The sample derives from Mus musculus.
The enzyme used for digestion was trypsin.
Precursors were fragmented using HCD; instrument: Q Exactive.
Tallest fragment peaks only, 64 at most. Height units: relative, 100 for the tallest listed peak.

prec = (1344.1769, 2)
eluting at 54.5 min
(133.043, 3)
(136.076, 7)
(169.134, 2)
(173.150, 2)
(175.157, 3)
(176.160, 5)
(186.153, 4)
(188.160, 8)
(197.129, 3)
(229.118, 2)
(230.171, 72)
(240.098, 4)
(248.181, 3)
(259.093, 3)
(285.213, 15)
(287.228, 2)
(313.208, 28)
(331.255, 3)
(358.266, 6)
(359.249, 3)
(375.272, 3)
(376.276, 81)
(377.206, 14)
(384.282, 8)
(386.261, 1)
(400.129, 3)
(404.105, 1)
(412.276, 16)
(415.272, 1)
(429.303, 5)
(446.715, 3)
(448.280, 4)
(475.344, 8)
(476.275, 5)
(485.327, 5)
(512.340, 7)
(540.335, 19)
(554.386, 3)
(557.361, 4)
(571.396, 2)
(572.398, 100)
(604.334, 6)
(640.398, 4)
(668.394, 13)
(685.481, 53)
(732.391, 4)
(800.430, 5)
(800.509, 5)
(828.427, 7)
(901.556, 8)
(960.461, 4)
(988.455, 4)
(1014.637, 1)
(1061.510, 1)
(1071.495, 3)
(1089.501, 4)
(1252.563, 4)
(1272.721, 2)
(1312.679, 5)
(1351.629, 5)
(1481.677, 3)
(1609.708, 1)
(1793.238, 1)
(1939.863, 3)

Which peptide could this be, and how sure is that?
1. (+229.16)-M(+15.99)VQQC(+57.02)C(+57.02)TYVEEITDLPVK(+229.16) (99%)

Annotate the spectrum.
y1+ 376.28 | y2+ 475.34 | y3+ 572.40 | y4+ 685.48 | y5+ 800.51 | y6+ 901.56 | y7+ 1014.64 | y9+ 1272.72 | b1+ 377.21 | b2+ 476.28 | b3+ 604.33 | b4+ 732.39 | y1-H2O+ 358.27 | y1-NH3+ 359.25 | y3-H2O+ 554.39 | b2-CH4SO+ 412.28 | b3-CH4SO+ 540.34 | b4-CH4SO+ 668.39 | b5-CH4SO+ 828.43 | b6-CH4SO+ 988.46 | b7-CH4SO+ 1089.50 | b8-CH4SO+ 1252.56 | b9-CH4SO+ 1351.63 | a2+ 448.28 | PV-CO internal 169.13 | PV internal 197.13 | VE internal 229.12 | EE internal 259.09 | imm C(cam) 133.04 | imm Y 136.08 | whole tag 230.17

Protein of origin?
26S proteasome non-ATPase regulatory subunit 12 (Psmd12, Q9D8W5), residues 104 to 121.

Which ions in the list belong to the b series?
b1, b2, b3 and b4.

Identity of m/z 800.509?
Peak at m/z 800.509, assigned y5+: the last 5 residues (DLPVK), charge 1+.

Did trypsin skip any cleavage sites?
Zero.